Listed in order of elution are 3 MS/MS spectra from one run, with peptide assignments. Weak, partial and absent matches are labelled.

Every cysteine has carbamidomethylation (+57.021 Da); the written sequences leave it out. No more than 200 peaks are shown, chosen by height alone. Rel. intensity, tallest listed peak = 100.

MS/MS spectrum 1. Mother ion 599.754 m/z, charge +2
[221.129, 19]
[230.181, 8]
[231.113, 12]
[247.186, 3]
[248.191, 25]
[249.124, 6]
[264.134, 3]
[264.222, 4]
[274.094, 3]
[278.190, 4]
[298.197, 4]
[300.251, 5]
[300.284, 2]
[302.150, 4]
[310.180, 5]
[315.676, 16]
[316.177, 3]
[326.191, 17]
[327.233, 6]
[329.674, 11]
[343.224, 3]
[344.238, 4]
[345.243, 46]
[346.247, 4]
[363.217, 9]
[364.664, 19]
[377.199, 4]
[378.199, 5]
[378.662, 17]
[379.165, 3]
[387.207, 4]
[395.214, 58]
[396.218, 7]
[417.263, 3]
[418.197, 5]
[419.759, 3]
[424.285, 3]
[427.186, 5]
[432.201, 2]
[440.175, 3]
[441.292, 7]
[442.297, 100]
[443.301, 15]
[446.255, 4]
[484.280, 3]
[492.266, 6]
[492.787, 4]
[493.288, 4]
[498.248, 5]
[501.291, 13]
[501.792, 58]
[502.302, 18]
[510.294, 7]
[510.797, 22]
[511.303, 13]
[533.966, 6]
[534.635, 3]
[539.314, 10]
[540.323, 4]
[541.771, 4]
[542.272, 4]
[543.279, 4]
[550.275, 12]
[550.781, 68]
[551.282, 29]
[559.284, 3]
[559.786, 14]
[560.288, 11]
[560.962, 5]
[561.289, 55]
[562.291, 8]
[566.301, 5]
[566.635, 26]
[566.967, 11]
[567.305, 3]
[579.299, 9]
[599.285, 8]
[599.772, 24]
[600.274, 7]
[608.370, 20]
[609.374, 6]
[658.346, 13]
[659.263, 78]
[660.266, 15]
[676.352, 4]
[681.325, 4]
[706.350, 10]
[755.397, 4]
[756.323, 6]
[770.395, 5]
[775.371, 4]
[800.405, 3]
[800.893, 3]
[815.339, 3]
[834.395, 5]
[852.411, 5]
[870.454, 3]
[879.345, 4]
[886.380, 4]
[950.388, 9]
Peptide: no peptide assigned

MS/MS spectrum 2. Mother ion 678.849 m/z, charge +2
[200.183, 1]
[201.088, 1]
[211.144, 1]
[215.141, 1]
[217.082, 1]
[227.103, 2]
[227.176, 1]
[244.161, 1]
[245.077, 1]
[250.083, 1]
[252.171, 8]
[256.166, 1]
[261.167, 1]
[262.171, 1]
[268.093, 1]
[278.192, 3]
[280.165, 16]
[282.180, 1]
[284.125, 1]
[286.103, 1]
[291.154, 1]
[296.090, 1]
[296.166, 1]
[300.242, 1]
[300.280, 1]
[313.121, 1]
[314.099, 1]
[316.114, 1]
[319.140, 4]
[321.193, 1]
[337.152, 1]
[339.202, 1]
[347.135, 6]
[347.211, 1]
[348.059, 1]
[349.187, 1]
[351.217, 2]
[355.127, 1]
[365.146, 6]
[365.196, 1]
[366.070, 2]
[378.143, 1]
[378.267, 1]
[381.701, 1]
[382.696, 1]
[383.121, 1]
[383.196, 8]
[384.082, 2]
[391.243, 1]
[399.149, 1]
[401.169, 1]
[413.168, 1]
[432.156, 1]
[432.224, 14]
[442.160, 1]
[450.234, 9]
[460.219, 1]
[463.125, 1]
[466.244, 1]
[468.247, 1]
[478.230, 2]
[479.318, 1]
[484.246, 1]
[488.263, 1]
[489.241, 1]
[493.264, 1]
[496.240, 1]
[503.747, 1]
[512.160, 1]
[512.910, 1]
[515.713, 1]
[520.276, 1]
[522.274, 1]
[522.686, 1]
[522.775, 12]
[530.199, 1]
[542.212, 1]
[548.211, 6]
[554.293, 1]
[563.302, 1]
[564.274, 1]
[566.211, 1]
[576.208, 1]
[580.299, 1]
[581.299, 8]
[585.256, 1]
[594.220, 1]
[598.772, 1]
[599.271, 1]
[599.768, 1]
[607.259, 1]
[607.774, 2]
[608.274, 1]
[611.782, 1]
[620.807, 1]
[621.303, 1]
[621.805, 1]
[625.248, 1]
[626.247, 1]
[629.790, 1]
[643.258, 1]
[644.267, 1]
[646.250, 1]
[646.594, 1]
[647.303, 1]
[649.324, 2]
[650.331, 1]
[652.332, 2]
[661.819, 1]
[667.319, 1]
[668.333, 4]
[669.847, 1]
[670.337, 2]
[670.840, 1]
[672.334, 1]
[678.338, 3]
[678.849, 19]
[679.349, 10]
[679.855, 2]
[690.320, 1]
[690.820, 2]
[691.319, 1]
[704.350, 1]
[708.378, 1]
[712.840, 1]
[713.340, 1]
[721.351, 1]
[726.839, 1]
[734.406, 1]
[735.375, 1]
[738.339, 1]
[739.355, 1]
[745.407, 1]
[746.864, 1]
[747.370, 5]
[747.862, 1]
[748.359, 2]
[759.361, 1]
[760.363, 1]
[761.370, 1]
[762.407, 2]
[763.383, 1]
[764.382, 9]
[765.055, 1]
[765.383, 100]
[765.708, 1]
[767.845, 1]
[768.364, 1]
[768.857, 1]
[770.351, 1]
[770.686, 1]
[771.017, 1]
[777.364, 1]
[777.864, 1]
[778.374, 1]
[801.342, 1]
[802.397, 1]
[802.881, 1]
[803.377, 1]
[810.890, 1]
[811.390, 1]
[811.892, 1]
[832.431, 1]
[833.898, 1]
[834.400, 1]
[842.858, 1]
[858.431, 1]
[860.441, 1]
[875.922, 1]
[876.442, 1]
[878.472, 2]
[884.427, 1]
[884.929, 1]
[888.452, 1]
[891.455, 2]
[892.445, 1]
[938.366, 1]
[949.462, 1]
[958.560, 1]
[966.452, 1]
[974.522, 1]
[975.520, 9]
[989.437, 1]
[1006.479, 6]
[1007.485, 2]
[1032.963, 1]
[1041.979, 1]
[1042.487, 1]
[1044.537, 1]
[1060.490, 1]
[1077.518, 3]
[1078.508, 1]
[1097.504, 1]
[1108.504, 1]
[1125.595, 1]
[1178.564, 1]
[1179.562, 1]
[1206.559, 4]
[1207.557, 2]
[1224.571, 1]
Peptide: R(+6)LDEELEDAEK(+4)
Assignment confidence: 0.90
Modified residues: a heavy SILAC label on R1 and a SILAC label on K11
Chemical formula: C49[13C]6H87[2H]4N15O24
Protein: 26S proteasome non-ATPase regulatory subunit 6 (PSMD6, Q15008)
Annotated peaks: {"262.171": "y2-H2O", "351.217": "y3", "391.243": "b3", "466.244": "y4", "503.747": "b8^2", "520.276": "b4", "649.324": "b5", "650.331": "b5 iso1", "669.847": "parent-H2O^2", "670.337": "parent-NH3^2", "670.840": "parent-NH3^2 iso1", "678.849": "parent^2", "679.349": "parent^2 iso1", "679.855": "parent^2 iso2", "708.378": "y6", "762.407": "b6", "891.455": "b7", "966.452": "y8", "1006.479": "b8", "1007.485": "b8 iso1", "1060.490": "b9-NH3", "1077.518": "b9", "1178.564": "a10", "1179.562": "a10 iso1", "1206.559": "b10", "1207.557": "b10 iso1"}

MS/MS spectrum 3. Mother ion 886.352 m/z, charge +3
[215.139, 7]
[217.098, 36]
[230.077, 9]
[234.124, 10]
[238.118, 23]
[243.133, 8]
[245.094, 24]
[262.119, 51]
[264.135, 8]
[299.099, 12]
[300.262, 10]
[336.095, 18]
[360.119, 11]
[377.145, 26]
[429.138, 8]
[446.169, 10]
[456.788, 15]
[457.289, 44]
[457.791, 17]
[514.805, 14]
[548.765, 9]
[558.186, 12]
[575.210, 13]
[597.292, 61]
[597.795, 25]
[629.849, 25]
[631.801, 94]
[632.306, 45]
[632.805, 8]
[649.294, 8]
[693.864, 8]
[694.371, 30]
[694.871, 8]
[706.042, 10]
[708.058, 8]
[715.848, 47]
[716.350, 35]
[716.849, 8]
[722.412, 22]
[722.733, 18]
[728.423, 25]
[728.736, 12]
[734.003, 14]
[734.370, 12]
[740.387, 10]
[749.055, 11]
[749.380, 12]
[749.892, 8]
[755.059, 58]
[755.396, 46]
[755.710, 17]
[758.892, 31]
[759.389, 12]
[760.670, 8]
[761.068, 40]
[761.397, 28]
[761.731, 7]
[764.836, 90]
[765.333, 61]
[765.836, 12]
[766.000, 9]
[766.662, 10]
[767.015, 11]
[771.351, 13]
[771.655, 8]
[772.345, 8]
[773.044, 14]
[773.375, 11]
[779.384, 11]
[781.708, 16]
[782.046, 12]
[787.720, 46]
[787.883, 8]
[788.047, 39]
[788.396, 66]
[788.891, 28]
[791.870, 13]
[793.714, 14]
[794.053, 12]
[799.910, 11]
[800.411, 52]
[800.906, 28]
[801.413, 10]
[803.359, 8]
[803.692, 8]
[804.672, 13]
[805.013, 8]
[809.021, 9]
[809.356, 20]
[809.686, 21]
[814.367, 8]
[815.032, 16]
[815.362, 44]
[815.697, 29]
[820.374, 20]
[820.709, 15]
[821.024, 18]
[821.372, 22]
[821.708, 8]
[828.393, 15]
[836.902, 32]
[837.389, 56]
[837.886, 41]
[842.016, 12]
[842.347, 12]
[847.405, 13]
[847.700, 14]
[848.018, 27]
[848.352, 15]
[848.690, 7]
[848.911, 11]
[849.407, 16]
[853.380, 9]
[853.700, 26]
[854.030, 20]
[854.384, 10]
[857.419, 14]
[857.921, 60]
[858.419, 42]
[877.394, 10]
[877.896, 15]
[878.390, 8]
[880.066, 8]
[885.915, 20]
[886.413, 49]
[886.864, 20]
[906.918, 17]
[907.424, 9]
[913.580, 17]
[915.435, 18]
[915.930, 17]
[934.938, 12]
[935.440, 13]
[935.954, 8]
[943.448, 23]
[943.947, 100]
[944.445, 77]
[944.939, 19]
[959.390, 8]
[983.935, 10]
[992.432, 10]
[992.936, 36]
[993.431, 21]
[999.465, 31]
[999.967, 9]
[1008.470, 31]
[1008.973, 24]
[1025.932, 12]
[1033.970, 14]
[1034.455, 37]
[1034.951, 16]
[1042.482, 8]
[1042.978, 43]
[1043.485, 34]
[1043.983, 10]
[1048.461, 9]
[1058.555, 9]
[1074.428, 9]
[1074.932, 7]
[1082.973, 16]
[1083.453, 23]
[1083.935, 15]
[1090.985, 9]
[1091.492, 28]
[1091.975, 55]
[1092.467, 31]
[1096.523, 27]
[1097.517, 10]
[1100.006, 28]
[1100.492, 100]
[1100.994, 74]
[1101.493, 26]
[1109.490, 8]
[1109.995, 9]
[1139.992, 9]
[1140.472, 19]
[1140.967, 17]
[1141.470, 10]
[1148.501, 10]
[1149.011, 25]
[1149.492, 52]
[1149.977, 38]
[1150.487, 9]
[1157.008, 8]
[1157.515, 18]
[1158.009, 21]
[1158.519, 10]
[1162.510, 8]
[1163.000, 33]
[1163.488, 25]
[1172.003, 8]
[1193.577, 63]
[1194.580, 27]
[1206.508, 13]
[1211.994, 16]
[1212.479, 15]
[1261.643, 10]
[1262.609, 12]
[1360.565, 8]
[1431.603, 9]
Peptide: FNDS(ph)EGDDT(ph)EETEDYR(+6)QFR(+6)K(+4)
Assignment confidence: 0.99
Modified residues: phosphorylation on S4, phosphorylation on T9, a heavy SILAC label on R16, a heavy SILAC label on R19 and a SILAC label on K20
Chemical formula: C91[13C]12H147[2H]4N29O49P2
Protein: Bcl-2-associated transcription factor 1 (BCLAF1, Q9NYF8)
Annotated peaks: {"234.124": "a2", "245.094": "b2-NH3", "262.119": "b2", "360.119": "b3-NH3", "377.145": "b3", "446.169": "b4-H3PO4", "457.289": "y6^2", "457.791": "y6^2 iso1", "514.805": "y7^2", "575.210": "b5-H3PO4", "629.849": "y9^2", "694.371": "y10^2", "694.871": "y10^2 iso1", "749.892": "y11-H2O^2", "758.892": "y11^2", "759.389": "y11^2 iso1", "800.411": "y12-H3PO4^2", "800.906": "y12-H3PO4^2 iso1", "801.413": "y12-H3PO4^2 iso2", "849.407": "y12^2", "853.700": "parent-H3PO4^3", "854.030": "parent-H3PO4^3 iso1", "857.921": "y13-H3PO4^2", "858.419": "y13-H3PO4^2 iso1", "906.918": "y13^2", "907.424": "y13^2 iso1", "913.580": "y6", "915.435": "y14-H3PO4^2", "915.930": "y14-H3PO4^2 iso1", "943.947": "y15-H3PO4^2", "944.445": "y15-H3PO4^2 iso1", "944.939": "y15-H3PO4^2 iso2", "983.935": "y15-H2O^2", "992.936": "y15^2", "993.431": "y15^2 iso1", "1008.470": "y16-H3PO4^2", "1008.973": "y16-H3PO4^2 iso1", "1048.461": "y16-H2O^2", "1091.975": "y17-H3PO4^2", "1149.492": "y18-H3PO4^2", "1206.508": "y19-H3PO4^2"}

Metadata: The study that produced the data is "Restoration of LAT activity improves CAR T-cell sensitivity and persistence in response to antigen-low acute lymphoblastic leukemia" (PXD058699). The analysed material came from Homo sapiens. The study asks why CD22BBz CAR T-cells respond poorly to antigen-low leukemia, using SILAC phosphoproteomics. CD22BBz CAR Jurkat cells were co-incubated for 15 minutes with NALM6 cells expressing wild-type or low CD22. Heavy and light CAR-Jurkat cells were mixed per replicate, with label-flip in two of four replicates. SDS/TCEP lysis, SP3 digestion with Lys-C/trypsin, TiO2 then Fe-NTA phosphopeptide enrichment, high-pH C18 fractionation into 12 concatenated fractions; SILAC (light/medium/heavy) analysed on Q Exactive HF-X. Sample conditions: strain: Jurkat (CD22BBz CAR clone) co-incubated with NALM6; material: cells; time: 15 min co-incubation; extract: phosphopeptides (TiO2 and Fe-NTA enrichment); fraction: high pH fraction 5. Enzyme: trypsin. Measured on Q Exactive HF-X (HCD).